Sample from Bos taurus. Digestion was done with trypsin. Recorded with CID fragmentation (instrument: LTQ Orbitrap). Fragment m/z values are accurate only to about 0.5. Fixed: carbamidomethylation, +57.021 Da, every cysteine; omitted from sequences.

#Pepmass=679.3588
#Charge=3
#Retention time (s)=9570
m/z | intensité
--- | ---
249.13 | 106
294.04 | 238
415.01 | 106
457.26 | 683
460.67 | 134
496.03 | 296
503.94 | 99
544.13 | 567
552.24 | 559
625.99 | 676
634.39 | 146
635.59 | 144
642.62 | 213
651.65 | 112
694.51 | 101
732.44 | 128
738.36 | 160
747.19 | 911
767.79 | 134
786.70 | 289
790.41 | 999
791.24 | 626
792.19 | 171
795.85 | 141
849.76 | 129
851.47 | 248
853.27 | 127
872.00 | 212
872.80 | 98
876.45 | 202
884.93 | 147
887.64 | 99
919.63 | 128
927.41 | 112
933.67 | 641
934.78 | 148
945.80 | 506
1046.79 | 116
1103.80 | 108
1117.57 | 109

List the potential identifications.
{"YRLPYPEAIFEISYFK": "confident"}

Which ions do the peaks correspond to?
y2 (294.04); y3 (457.26); b8^2+ (496.03); y4 (544.13); b9^2+ (552.24); b10^2+ (625.99); b12^2+ (747.19); b6 or b13^2+ (790.41); b14^2+ (872.00); b7 (919.63); y7 (933.67); y7 isotope (934.78); b15^2+ (945.80); y9 (1117.57)

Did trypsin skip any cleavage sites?
Missed sites: 1, after R2.

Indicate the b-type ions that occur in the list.
b7, b8, b9, b10, b12, b14 and b15.

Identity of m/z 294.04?
The peak at m/z 294.04 comes from y2, that is, the last 2 residues (FK), charge 1+.